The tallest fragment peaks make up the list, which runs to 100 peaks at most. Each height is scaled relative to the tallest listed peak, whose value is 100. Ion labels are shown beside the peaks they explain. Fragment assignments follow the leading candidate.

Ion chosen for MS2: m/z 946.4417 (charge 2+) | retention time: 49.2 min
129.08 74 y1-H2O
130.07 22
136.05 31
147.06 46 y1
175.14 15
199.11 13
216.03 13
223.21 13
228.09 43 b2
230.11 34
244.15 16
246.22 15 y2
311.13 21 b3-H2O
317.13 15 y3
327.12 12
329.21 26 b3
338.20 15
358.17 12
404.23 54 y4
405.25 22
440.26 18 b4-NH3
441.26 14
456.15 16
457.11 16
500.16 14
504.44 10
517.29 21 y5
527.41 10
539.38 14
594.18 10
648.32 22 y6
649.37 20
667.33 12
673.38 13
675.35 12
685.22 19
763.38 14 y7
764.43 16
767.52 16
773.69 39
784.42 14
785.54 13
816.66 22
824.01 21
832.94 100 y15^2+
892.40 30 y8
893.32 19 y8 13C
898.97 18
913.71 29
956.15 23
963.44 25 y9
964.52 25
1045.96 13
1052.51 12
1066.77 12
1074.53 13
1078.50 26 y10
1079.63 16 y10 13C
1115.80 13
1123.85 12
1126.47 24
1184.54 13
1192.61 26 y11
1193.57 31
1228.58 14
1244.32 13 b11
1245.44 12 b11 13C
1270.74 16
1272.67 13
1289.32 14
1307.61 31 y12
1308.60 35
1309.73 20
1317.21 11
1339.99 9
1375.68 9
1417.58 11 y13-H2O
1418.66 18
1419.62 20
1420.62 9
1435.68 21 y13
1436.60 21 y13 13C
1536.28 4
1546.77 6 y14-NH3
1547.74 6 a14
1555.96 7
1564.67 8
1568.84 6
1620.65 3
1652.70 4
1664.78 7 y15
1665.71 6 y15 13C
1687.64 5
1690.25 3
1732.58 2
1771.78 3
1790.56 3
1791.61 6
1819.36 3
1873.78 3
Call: INTQQDNDAEDMISAVK
Probability: 99%
PTMs: none | Formula: C76H126N22O32S | Calculated mass: 1890.8629 Da | Precursor mass error: +3.1 ppm | Share of listed intensity explained: 42% | Bonds covered: 15 of 16 | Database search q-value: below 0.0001 | Observed mass: 1890.869 Da | Order not shown by the fragments: I1-N2

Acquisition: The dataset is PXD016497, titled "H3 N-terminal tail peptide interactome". Sample organism: Xenopus laevis. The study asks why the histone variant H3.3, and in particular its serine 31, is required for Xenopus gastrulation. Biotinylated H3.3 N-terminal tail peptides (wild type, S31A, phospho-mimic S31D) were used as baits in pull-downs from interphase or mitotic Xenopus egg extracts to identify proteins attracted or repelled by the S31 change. The enzyme used for digestion was trypsin. Spectra were recorded on Orbitrap Fusion using HCD fragmentation. The fragment scans are low resolution (about ±0.5 m/z).